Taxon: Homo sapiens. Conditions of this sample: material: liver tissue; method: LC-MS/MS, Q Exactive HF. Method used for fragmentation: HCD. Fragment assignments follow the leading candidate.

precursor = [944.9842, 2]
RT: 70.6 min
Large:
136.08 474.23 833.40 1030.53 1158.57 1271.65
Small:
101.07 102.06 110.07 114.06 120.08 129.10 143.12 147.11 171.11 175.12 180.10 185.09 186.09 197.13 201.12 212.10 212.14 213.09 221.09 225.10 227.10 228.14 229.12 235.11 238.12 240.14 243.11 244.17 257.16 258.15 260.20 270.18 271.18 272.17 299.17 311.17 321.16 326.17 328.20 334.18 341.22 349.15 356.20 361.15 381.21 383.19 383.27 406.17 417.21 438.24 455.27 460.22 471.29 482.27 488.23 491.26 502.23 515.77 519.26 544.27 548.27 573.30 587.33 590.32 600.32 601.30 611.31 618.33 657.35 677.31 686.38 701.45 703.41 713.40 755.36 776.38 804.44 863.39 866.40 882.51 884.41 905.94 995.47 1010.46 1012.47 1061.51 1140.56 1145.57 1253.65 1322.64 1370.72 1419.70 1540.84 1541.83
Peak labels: y11 1158.57, y12 1271.65, imm Y 136.08, y8 833.40, y13 1370.72, a5 491.26, y5 548.27, y6 677.31, imm Q 101.07, y1-H2O 129.10, GLV internal 270.18, b3 349.15, DI internal 229.12, b5-NH3 502.23, GQG internal 243.11, b5 519.26, b4 406.17, GQ internal 186.09, DI-CO internal 201.12, b6 618.33, y11-H2O 1140.56, QGL internal 299.17, y1 147.11, y10 1061.51, b6-NH3 601.30, b2 221.09, y7 776.38, b6-H2O 600.32, PD internal 213.09, b7-H2O 713.40, GQGL internal 356.20, LPD internal 326.17, y15 M+1 1541.83, y15 1540.84, GL-CO internal 143.12, GL internal 171.11, y12-H2O 1253.65, PDIG internal 383.19, imm E 102.06, PD-CO internal 185.09, GLVL internal 383.27, a3 321.16, y2-H2O 257.16, y2-NH3 258.15
Interpretation: YGQGLVLPDIGVEGSEQK (firm)
Theoretical neutral mass: 1887.9578 Da | Precursor error: -2.1 ppm | Intensity explained: 61% | Backbone bonds with an ion: 12 of 17 | Species: Homo sapiens | Observed mass: 1887.954 Da